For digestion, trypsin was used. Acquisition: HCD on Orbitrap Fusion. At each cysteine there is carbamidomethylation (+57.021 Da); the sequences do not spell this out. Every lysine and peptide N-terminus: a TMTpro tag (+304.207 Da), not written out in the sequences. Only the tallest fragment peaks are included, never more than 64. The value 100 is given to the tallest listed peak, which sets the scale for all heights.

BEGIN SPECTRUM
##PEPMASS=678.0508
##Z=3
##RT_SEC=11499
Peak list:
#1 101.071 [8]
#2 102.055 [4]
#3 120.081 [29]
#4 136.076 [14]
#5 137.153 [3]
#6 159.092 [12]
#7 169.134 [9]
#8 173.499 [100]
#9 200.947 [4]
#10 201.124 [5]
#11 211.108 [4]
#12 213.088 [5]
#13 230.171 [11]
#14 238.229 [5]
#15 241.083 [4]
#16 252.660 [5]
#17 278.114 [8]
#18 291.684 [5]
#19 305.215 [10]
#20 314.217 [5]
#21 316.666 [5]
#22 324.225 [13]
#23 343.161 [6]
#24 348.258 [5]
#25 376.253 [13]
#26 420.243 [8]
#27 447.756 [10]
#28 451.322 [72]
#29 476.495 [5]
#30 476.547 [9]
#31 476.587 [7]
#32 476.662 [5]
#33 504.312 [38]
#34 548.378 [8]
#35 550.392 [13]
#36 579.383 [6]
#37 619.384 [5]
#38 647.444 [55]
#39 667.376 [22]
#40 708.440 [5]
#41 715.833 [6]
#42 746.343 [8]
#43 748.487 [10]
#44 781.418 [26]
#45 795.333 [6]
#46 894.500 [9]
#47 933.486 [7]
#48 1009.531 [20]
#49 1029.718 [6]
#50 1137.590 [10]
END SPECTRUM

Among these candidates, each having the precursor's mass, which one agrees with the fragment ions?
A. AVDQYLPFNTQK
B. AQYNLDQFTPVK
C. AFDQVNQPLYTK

B, sequence AQYNLDQFTPVK. Series b and y, matched ions: 3 for A, 12 for B and 2 for C.

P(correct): 0.99
Interpreted peaks: 101.071 -> imm. Q, 120.081 -> imm. F, 136.076 -> imm. Y, 278.114 -> internal YN, 305.215 -> whole tag, 324.225 -> y_3^2+, 343.161 -> internal NLD, 348.258 -> a_1, 376.253 -> b_1, 451.322 -> y_1, 504.312 -> b_2, 550.392 -> y_2, 647.444 -> y_3, 667.376 -> b_3, 748.487 -> y_4, 781.418 -> b_4, 894.500 -> b_5, 1009.531 -> b_6, 1137.590 -> b_7